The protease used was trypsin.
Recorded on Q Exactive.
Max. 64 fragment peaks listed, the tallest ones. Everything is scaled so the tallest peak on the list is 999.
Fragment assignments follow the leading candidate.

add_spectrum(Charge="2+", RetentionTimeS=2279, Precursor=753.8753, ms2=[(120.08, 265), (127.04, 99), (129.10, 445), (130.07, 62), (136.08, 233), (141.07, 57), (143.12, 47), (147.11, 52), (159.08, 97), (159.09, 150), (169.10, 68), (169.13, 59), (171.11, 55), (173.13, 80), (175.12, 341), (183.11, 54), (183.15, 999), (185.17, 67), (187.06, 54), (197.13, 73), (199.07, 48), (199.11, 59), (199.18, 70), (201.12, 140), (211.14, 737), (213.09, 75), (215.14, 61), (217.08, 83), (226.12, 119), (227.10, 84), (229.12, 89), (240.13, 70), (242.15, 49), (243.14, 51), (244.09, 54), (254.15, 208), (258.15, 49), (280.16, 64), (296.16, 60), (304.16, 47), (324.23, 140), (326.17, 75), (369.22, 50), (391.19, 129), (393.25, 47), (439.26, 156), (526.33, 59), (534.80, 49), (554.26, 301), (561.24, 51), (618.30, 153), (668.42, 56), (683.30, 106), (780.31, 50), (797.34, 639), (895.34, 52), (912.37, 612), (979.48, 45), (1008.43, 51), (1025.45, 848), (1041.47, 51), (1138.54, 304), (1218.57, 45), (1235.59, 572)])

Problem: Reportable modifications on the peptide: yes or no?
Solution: No modification to report.

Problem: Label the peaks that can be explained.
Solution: 183.15 is internal-LP-CO, 1025.45 is y8, 211.14 is internal-LP, 797.34 is y6, 912.37 is y7, 1235.59 is y10, 175.12 is y1, 1138.54 is y9, 554.26 is y4, 136.08 is imm. Y, 254.15 is b3-H2O, 439.26 is internal-PLLD, 618.30 is y10(2+), 201.12 is internal-SL, 324.23 is internal-LPL, 391.19 is y3, 683.30 is y5, 159.08 is b2, 229.12 is internal-LD, 217.08 is internal-SE, 173.13 is internal-SL-CO, 141.07 is b2-H2O, 183.11 is internal-SL-H2O, 244.09 is internal-NE, 895.34 is y7-NH3, 1008.43 is y8-NH3, 780.31 is y6-NH3, 199.07 is internal-SE-H2O, 304.16 is y2, 1218.57 is y10-NH3

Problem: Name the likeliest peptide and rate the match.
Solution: ASLPLLDNEYSER
Confidence: firm, 99%
Alternatives: nothing close

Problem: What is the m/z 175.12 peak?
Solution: The peak at m/z 175.12 belongs to y1, i.e. the last residue (R), charge 1+.